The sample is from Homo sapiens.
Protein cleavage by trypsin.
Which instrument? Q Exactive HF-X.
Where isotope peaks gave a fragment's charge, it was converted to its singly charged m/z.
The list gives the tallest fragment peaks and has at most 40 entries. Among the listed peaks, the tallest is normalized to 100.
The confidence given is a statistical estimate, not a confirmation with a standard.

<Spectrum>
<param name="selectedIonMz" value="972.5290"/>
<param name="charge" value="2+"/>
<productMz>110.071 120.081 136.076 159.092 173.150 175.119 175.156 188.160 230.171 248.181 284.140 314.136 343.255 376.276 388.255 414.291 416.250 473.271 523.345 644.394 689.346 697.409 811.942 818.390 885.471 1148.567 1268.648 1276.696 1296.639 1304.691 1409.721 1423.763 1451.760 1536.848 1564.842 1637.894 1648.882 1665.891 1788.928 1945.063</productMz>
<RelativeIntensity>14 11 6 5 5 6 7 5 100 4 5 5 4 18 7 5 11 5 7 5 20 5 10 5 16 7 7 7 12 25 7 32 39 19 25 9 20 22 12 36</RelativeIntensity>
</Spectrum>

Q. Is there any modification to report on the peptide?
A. The answer is yes: a TMT 6/10/11-plex tag on the N-terminus and a TMT 6/10/11-plex tag on K7.

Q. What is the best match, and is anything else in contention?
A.
#1 (tmt)-WGTDEEK(tmt)FITIF (99%)

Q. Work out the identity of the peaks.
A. 120.08 = imm F, 159.09 = imm W, 230.17 = whole tag, 388.26 = a(1), 416.25 = b(1), 473.27 = b(2), 689.35 = b(4), 818.39 = b(5), 1276.70 = a(7), 1304.69 = b(7), 1423.76 = a(8), 1451.76 = b(8), 1536.85 = a(9), 1564.84 = b(9), 1637.89 = a(10), 1665.89 = b(10)